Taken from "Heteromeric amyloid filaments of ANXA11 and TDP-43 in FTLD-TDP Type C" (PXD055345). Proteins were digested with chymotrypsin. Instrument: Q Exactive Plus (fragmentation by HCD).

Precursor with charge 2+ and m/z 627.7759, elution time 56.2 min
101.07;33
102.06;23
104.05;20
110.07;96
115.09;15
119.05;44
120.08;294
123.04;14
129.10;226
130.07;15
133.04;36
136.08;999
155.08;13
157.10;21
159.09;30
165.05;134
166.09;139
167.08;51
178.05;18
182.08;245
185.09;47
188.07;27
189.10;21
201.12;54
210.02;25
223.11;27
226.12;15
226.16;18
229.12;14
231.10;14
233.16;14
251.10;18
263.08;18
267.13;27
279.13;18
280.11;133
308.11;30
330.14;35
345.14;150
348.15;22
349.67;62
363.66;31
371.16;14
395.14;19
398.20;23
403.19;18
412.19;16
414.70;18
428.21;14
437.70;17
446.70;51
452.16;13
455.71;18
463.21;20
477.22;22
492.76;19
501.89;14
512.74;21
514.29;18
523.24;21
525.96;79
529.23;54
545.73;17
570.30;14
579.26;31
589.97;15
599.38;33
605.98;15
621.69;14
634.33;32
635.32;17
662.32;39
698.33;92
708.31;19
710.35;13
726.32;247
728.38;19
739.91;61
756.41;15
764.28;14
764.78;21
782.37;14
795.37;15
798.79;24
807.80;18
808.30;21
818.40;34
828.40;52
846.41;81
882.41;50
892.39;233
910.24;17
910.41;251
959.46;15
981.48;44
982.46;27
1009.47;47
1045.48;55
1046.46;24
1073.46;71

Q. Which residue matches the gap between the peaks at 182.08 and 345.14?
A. A residue mass of 163.06, that of tyrosine (Y), matches the observed gap of 163.06.

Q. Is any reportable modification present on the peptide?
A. Yes, namely oxidation on M1.

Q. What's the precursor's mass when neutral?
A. Applying (m/z − 1.00728) × 2 yields 1253.537 Da.

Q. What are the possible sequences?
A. M(+15.99)STRSFPSYY - 99%

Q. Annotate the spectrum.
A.
M immonium: 104.05
F immonium: 120.08
Y immonium: 136.08
internal-PS-CO: 157.10
internal-PS-H2O: 167.08
y1: 182.08
internal-PS: 185.09
internal-SY-CO: 223.11
internal-SY: 251.10
internal-PSY-H2O: 330.14
y2: 345.14
internal-PSY: 348.15
b6^2: 363.66
b7-H2O^2: 403.19
b7^2: 412.19
b8-H2O^2: 446.70
b8^2: 455.71
y4: 529.23
b5: 579.26
b6-CH4SO: 662.32
a6: 698.33
b6-H2O: 708.31
b6: 726.32
b8-CH4SO: 846.41
a8: 882.41
b8-H2O: 892.39
b8: 910.41
b9-CH4SO: 1009.47
a9: 1045.48
b9: 1073.46

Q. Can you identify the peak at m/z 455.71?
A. The ion observed at m/z 455.71 is b8^2. It represents the first 8 residues (MSTRSFPS), charge 2+.